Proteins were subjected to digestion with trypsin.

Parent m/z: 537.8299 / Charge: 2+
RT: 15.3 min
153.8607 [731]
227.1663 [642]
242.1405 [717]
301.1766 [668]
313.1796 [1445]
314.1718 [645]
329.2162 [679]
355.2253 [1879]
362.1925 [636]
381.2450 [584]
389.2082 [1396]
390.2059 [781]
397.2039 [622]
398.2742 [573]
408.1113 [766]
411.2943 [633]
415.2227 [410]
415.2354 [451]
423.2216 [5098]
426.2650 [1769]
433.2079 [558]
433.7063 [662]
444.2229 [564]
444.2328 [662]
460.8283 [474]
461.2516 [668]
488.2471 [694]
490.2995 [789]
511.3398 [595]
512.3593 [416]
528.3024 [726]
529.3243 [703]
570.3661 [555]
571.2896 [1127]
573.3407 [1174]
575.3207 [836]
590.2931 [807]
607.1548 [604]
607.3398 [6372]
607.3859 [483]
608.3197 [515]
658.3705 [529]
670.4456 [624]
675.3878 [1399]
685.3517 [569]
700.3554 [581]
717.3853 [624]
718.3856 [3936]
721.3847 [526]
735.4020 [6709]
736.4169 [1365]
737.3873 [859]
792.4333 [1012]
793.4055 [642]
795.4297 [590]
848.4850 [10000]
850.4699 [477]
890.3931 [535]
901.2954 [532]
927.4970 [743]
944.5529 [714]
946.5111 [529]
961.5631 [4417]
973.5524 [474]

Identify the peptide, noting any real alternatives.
{"ILLQAIFEK": "secure"}

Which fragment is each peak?
423.2216 y3, 607.3398 y5, 735.4020 y6, 848.4850 y7, 961.5631 y8, 717.3853 y6-18, 718.3856 y6-17, 944.5529 y8-17, 529.3243 parent-17^2

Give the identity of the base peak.
The peak at m/z 848.4850 is assigned to y7, which represents the last 7 residues (LQAIFEK), charge 1+.

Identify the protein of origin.
EF-hand calcium-binding domain-containing protein 5 (Efcab5, A0JP43), residues 776 to 784.